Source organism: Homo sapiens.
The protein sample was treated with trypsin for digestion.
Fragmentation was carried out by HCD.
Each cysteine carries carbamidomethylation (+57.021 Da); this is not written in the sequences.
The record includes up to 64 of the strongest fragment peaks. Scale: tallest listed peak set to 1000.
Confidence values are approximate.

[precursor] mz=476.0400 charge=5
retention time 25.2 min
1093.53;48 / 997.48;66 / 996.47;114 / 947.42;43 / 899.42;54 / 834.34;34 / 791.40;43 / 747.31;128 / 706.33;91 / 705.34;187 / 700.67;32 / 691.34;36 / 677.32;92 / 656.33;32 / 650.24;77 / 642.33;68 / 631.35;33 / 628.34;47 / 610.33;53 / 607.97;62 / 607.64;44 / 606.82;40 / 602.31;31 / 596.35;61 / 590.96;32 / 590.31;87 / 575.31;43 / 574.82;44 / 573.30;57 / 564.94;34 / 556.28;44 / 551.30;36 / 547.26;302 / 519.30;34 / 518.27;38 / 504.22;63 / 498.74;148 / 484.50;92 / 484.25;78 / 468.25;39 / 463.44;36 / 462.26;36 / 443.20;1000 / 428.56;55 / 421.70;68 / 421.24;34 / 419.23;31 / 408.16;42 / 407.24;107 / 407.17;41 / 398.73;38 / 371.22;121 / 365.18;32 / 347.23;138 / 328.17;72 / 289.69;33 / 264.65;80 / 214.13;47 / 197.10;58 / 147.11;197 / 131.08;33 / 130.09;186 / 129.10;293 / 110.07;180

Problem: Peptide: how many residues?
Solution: 21 residues.

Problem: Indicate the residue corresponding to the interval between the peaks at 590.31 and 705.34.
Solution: The difference is 115.03, which corresponds to aspartate (D), residue mass 115.03.

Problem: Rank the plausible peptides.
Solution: {"GRNDLKRPM(ox)QAPPGHDQDSLK": 0.99}

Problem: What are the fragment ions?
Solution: 443.20: b(4), 547.26: y(10)²⁺, 129.10: y(1)-H2O, 147.11: y(1), 705.34: y(6), 130.09: y(1)-NH3, 110.07: H immonium, 498.74: y(9)²⁺, 347.23: y(3), 996.47: y(9), 677.32: b(18)³⁺, 706.33: b(19)³⁺, 590.31: y(5), 328.17: b(3), 421.70: y(7)²⁺, 642.33: b(11)²⁺, 504.22: int(PPGHD), 607.97: y(16)³⁺+i, 197.10: b(2)-NH3, 428.56: b(11)³⁺, 899.42: y(8), 1093.53: y(10), 214.13: b(2), 556.28: b(5), 607.64: y(16)³⁺, 407.17: int(PGHD), 606.82: b(10)²⁺, 462.26: y(4), 564.94: y(15)³⁺, 365.18: y(10)³⁺

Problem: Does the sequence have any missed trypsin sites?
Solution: The chain stayed uncut after R2 and K6, which makes 2.